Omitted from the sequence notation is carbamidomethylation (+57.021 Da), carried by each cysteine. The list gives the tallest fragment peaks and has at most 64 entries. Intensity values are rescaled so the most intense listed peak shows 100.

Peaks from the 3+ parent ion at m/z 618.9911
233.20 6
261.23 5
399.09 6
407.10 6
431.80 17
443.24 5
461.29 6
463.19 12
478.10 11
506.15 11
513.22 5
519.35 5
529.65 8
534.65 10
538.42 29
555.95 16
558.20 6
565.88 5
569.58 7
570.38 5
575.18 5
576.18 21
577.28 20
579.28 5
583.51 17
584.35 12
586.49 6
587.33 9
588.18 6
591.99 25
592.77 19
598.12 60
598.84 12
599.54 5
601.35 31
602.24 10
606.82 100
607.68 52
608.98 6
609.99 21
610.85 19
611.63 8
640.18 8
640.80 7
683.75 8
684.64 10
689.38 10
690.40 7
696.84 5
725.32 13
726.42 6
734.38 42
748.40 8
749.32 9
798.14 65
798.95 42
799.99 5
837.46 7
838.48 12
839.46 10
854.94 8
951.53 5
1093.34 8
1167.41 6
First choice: FLVEHPGGDDVILSATGK (confidence 99%)
Molecular formula: C83H131N21O27; Theoretical neutral mass: 1853.9523 Da; Cleavages seen: 9 of 17; Taxon: Ceratopteris richardii; Measured neutral mass: 1853.951 Da
Assignments: y5 = 463.19, y6 +L = 576.18, y7 +I = 689.38, y11²⁺ = 538.42, y14²⁺ +HPG = 683.75, y15²⁺ +E = 748.40, y16²⁺ +V = 798.14, b2 +FL = 261.23, b8 = 837.46, b10²⁺ +DD = 534.65, b12²⁺ +VI = 640.18, b13²⁺ +L = 696.84, a2 = 233.20, a4 = 461.29

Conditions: The sample material stems from Ceratopteris richardii. The sample: run type: fraction series; material: frond extract; extract: native extract, size exclusion chromatography. Enzymatic digestion was performed using trypsin. The mass spectrometer was Orbitrap Fusion. Fragments were measured at unit resolution, so match them within 0.5 m/z.